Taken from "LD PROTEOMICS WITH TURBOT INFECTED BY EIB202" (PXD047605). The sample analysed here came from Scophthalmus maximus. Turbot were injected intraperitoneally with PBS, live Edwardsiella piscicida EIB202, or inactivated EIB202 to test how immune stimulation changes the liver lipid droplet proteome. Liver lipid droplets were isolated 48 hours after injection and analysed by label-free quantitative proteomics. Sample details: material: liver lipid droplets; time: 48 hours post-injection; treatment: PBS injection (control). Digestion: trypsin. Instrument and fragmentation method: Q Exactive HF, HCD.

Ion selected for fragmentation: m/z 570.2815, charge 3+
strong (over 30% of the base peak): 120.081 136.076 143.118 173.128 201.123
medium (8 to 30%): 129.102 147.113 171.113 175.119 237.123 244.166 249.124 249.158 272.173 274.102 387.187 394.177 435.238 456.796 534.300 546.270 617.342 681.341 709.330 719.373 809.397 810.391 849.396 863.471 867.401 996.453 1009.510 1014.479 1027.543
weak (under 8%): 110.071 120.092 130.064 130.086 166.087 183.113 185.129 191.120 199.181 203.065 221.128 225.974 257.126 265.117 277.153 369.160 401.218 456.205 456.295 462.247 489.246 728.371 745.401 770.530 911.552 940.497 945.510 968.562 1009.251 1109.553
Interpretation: AVFTYIFGTYGNMPK, 90%
PTMs: none
Elemental formula: C82H117N17O21S
Calculated mass: 1707.8331 Da
Mass error: -6.1 ppm
Cleavages seen: 9 of 14
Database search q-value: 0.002
Measured neutral mass: 1707.823 Da
Order taken from the database: A1-V2, F3-I6, N12-M13
What each peak is: imm. F 120.081, a2+ 143.118, imm. Y 136.076, b2+ 171.113, y6+ 709.330, y9-H2O+ 996.453, y9+ 1014.479, internal FT 249.124, y5+ 546.270, y8+ 867.401, y1+ 147.113, internal TY-CO 237.123, y8-H2O+ 849.396, y1-H2O+ 129.102, y2+ 244.166, y7+ 810.391, internal YI-CO 249.158, internal FT-CO 221.128, internal TY 265.117, internal YI 277.153, y4+ 489.246, y1-NH3+ 130.086, y10-H2O+ 1109.553, b4-H2O+ 401.218